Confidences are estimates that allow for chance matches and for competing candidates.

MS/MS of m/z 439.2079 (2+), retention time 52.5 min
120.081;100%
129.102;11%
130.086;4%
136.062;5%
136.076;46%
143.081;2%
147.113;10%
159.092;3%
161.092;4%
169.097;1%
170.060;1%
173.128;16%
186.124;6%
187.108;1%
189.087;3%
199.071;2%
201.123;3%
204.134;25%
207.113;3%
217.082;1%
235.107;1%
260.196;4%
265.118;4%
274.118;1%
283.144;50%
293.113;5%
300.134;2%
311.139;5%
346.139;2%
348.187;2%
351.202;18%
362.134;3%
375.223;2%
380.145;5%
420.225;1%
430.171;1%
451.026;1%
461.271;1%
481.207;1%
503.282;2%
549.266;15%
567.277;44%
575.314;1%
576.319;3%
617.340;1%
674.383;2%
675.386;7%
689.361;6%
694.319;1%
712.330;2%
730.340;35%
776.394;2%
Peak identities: 120.081 = imm(F); 129.102 = y1-H2O+; 130.086 = y1-NH3+; 136.076 = imm(Y); 147.113 = y1+; 186.124 = y2-H2O+; 187.108 = y2-NH3+; 189.087 = internal-ES-CO; 199.071 = internal-ES-H2O; 204.134 = y2+; 207.113 = internal-SF-CO; 217.082 = internal-ES; 235.107 = internal-SF; 265.118 = internal-YE-CO; 283.144 = a2+; 293.113 = internal-YE; 311.139 = b2+; 351.202 = y3+; 362.134 = internal-YES-H2O; 380.145 = internal-YES; 420.225 = y4-H2O+; 549.266 = y5-H2O+; 567.277 = y5+; 712.330 = y6-H2O+; 730.340 = y6+
Matches:
1) FYESFGK, 99%
Modified residues: none; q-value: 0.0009; Source protein: Histidine kinase/HSP90-like ATPase domain-containing protein (CHLRE_09g386750v5, A8J1U1); Species: Chlamydomonas reinhardtii; Precursor neutral mass: 876.401 Da; Order taken from the database: E3-S4

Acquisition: The sample was prepared from Chlamydomonas reinhardtii. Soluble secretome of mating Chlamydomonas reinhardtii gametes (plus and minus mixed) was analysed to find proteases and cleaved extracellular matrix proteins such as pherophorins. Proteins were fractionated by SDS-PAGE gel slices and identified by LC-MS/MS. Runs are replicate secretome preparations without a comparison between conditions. The sample: material: soluble secretome of mating gametes; extract: SDS-PAGE gel slice, tryptic digest. Protease used: trypsin. Acquisition was done on Orbitrap Fusion.